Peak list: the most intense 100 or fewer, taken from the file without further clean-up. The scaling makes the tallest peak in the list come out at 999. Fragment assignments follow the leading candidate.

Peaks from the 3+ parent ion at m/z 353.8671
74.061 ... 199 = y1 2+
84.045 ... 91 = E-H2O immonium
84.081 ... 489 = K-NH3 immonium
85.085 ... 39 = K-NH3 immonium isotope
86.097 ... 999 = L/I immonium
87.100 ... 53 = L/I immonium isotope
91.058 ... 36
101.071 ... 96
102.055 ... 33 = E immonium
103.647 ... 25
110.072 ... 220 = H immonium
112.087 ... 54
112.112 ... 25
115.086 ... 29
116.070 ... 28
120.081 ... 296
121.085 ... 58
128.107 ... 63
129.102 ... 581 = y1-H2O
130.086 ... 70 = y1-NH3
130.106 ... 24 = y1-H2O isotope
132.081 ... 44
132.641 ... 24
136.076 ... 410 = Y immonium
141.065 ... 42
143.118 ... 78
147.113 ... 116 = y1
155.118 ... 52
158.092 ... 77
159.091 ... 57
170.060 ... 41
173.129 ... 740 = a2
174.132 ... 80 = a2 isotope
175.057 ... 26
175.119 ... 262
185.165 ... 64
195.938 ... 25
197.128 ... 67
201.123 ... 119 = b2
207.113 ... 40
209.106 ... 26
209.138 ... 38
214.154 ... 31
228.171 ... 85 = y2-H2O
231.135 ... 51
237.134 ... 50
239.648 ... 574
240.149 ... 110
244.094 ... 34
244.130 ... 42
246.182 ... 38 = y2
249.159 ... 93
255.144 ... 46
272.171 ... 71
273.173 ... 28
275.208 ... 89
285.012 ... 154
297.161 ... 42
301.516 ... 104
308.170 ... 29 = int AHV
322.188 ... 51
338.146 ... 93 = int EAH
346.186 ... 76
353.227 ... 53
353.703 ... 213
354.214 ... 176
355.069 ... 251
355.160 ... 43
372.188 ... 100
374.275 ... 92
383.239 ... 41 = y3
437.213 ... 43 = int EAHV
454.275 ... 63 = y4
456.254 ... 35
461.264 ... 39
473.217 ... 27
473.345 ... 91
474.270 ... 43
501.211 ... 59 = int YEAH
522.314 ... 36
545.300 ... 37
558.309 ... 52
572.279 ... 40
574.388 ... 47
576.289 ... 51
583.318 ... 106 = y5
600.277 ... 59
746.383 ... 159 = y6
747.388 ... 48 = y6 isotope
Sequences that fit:
1. TVIYEAHVK, 0.95
Modifications: none; Elemental formula: C49H78N12O14; Calculated monoisotopic mass: 1058.5760 Da; Precursor error: +3.2 ppm; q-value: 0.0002; From protein: Glycogen debranching protein GlgX (glgX, A0ABY6IGZ3); Organism: Streptomyces peucetius

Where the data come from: This one is from Streptomyces peucetius subsp. caesius. Enzymatic digestion was performed using trypsin. Instrument: Q Exactive HF (fragmentation by HCD).